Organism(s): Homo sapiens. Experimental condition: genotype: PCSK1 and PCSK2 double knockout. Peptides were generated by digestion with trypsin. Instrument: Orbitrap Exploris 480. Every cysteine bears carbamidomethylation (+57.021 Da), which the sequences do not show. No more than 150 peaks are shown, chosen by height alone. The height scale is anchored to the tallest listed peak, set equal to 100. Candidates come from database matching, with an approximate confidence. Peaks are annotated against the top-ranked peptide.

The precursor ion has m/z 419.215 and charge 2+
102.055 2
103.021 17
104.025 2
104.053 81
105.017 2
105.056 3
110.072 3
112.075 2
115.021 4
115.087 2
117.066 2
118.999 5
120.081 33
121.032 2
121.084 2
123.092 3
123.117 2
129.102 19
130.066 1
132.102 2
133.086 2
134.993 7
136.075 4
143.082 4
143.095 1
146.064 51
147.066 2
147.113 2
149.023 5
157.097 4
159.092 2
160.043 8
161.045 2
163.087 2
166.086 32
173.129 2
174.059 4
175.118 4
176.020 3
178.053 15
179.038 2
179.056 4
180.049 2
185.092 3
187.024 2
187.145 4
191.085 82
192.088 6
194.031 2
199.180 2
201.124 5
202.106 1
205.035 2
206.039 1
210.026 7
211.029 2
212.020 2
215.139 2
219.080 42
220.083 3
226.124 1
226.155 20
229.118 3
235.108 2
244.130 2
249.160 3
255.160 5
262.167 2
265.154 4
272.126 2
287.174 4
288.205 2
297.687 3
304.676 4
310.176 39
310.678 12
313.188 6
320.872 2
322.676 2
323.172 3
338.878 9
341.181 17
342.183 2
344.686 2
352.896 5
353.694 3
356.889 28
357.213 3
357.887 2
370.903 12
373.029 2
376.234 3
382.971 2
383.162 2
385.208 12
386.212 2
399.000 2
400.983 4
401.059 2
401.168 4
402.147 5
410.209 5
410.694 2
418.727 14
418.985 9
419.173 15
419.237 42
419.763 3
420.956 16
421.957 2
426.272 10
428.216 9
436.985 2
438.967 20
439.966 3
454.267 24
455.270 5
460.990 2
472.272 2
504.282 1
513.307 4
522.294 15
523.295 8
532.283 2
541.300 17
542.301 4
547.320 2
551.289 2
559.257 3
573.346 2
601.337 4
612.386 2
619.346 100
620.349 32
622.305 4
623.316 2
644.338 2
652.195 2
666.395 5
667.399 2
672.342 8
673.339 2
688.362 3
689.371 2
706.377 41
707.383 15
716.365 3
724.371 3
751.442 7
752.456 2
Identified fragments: y1 at 166.086; y4 at 522.294; y5 at 619.346; y5(2+) at 310.176; y6 at 706.377; y6(2+) at 353.694; b2 at 219.080; b5 at 559.257; b6 at 672.342; y4-H2O at 504.282; y5-H2O at 601.337; y6-H2O at 688.362; y6-H2O(2+) at 344.686; a2 at 191.085; precursor-H2O(2+) at 410.209; int. SP-CO at 157.097; int. SP at 185.092; int. DL-CO at 201.124; int. PK at 226.155; int. DL at 229.118; int. KD at 244.130; int. SPK at 313.188; int. PKD at 341.181; int. KDL at 357.213; int. SPKD at 428.216; int. PKDL at 454.267; Imm-M at 104.053; Imm-F at 120.081; Imm-M+i at 105.056; Imm-F+i at 121.084; a2+i at 192.088; b2+i at 220.083; y5(2+)+i at 310.678; int. PKD+i at 342.183; int. PKDL+i at 455.270; y4+i at 523.295; y5+i at 620.349; b6+i at 673.339; y6-H2O+i at 689.371; y6+i at 707.383
Call: MSPKDLF
Confidence in the match: strong, 90%
Explained intensity: 54% | Source protein: Epidermal growth factor receptor kinase substrate 8-like protein 2 (EPS8L2, Q9H6S3) | Specificity: one end was not made by the enzyme